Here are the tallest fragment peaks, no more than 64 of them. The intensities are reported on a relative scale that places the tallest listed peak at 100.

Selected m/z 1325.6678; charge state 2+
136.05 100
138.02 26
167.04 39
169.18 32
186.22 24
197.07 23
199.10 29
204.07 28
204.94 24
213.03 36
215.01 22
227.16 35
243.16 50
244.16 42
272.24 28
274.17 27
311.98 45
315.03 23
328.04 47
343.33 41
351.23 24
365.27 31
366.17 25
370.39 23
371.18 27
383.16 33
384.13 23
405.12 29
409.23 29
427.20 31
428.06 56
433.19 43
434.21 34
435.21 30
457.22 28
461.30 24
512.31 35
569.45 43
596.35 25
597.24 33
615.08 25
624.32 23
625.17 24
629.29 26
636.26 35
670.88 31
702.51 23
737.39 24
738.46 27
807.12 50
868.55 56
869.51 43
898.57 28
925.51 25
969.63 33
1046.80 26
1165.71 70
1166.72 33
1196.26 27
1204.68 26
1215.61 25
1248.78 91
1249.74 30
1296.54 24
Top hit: unidentified

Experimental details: Origin (species): Mus musculus. Which instrument? Orbitrap Fusion Lumos. Fragment m/z values are accurate only to about 0.5.